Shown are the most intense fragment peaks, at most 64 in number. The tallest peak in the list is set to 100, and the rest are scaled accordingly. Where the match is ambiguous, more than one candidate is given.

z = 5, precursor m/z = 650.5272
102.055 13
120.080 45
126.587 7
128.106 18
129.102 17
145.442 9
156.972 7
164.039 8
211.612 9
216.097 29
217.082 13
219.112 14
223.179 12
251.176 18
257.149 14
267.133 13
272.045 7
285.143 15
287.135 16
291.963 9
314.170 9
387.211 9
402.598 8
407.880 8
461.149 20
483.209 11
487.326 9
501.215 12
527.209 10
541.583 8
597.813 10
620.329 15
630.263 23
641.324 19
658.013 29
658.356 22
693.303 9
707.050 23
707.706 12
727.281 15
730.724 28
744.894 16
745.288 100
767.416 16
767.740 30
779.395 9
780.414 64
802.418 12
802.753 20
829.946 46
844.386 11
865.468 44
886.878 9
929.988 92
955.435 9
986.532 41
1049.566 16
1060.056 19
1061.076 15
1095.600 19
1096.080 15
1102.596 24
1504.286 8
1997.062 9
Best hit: [Acetyl]-LESEEDVSQAFLEAVAEEKPHVKPYFSK, 0.99
Modified residues: acetylation on the N-terminus; Molecular formula: C147H222N34O49; Precursor mass error: +2.2 ppm; From protein: Myosin light chain kinase, smooth muscle (MYLK, Q15746); Position in protein: 1786-1813; Protein's organism: Homo sapiens; Residues the ladder does not order: L1-E2, S3-E4, S8-Q9, E17-K19, P20-V22, P24-K28
Annotation:
745.288	b6
929.988	y16++
780.414	y13++
829.946	y14++
120.080	imm F
865.468	y15++
986.532	y17++
658.013	y17+++
216.097	int(SQ)
730.724	y19+++
1102.596	y9
630.263	b5
707.050	y18+++
802.753	y21+++ iso1
461.149	int(SEED)
641.324	y5
1095.600	y19++
1060.056	y18++
128.106	a1
129.102	y1-H2O
744.894	y12++
287.135	int(SQA)
727.281	b6-H2O
285.143	b2
620.329	y16+++
219.112	int(AF)
257.149	y6+++
102.055	imm E
267.133	b2-H2O
217.082	int(ES)
802.418	y21+++
501.215	b4
483.209	b4-H2O
314.170	int(LEA)

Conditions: Source species: Homo sapiens. The protease used was trypsin. Fragmentation technique: HCD.